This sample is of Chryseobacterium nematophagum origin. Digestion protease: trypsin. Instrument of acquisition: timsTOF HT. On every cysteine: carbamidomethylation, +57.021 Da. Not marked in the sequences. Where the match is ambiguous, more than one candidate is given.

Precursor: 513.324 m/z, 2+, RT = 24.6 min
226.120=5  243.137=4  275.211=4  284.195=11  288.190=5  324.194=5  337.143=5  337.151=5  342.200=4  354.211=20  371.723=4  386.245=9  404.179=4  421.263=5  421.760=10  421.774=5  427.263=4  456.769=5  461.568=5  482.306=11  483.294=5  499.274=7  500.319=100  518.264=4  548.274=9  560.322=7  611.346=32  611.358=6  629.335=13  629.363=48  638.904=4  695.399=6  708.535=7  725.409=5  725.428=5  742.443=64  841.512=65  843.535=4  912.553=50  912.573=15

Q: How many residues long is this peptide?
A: 9 residues long.

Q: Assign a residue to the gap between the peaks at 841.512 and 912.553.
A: Observed 71.041, residue mass 71.037, matched to alanine (A).

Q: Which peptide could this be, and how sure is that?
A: LAVLEPQKK
Assignment confidence: 99%

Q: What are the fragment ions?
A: 500.319: y4; 841.512: y7; 742.443: y6; 912.553: y8; 629.363: y5; 611.346: y5-H2O; 354.211: int PQK; 482.306: y4-H2O; 284.195: b3; 386.245: y3-NH3; 483.294: y4-NH3; 725.428: y6-NH3; 226.120: int PQ; 324.194: int VLE-H2O; 421.263: y7(2+); 371.723: y6(2+); 275.211: y2; 342.200: int VLE

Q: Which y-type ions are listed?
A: y2, y4, y5, y6, y7 and y8.

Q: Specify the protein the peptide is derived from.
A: Glycosyl hydrolase (D1632_09345, A0A3M7LE84), residues 145 to 153.

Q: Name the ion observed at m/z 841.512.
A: The peak at m/z 841.512 is assigned to y7, which represents the last 7 residues (VLEPQKK), charge 1+.